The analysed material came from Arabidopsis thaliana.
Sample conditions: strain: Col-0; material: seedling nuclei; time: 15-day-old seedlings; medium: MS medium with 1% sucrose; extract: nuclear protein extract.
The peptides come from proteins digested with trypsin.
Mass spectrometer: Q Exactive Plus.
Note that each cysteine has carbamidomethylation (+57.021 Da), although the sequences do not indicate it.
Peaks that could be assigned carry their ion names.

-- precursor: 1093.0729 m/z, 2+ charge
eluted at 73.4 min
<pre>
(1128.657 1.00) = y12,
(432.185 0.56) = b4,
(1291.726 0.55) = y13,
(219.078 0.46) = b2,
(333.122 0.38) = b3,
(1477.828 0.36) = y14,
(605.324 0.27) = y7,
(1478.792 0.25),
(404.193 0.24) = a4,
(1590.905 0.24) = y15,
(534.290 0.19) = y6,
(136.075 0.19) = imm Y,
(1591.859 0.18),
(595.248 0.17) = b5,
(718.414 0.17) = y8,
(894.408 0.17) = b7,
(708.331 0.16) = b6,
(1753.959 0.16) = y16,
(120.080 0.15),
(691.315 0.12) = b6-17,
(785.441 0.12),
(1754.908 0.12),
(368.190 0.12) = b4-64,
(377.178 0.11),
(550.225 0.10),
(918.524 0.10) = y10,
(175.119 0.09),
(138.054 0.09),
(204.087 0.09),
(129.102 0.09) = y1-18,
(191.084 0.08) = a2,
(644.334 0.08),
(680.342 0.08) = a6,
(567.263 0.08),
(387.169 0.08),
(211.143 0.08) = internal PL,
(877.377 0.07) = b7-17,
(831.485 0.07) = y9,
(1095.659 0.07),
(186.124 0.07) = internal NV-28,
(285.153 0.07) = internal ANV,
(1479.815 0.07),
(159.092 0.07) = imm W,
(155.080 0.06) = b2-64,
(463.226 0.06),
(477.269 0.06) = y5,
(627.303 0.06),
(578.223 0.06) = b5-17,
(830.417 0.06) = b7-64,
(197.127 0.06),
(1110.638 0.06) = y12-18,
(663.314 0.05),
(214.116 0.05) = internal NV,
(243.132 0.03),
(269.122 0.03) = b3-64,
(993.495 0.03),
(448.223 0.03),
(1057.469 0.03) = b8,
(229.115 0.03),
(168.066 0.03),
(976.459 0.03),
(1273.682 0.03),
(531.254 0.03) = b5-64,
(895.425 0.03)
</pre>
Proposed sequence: M(ox)ANVYLWYPLSIIAGGTTAK, probability 0.99
Modifications: oxidation on M1
Explained intensity: 76%
Backbone bonds with an ion: 13 of 19
Organism: Arabidopsis thaliana
Precursor neutral mass: 2184.131 Da
Order not fixed by the main ion series: M1-A2, P9-L10, G16-K20